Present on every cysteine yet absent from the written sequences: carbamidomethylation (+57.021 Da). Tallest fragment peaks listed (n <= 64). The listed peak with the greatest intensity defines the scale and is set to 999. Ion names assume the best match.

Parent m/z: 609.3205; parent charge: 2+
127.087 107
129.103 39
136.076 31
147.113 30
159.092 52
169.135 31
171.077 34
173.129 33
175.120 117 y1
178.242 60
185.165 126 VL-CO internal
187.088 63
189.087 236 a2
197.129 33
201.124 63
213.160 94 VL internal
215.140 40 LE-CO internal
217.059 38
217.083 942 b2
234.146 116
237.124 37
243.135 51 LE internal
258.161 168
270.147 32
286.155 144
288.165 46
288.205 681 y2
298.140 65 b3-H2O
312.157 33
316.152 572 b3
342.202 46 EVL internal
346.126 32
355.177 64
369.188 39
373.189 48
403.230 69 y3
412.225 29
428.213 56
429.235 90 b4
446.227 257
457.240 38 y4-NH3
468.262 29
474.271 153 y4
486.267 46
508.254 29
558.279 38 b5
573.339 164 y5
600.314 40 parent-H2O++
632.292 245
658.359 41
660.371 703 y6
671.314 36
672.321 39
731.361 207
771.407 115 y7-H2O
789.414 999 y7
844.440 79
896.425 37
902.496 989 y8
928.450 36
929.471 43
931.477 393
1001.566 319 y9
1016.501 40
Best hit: SEVLESVADIR
Match confidence: 0.99
Molecular formula: C51H88N14O20 | Calculated monoisotopic mass: 1216.6299 Da | Mass error: -2.9 ppm | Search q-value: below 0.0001 | Protein's organism: Caenorhabditis elegans | Neutral mass: 1216.626 Da | Order taken from the database: S1-E2
Likely also present: VWSLVGEPDSK [z=2] - 147.113 (y1), 234.146 (y2), 286.155 (b2), 373.189 (b3), 446.227 (y4), 632.292 (y6), 731.361 (y7), 844.440 (y8), 931.477 (y9)

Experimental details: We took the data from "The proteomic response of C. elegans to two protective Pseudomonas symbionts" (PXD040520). Source species: Caenorhabditis elegans. Recorded for this sample: material: whole body; genotype: wild type; treatment: Escherichia coli OP50 (control); time: 12 h post L4 (young adult); medium: peptone-free medium plates. Proteins were subjected to digestion with trypsin. The peptide ions were fragmented by HCD; the mass spectrometer was Orbitrap Fusion Lumos.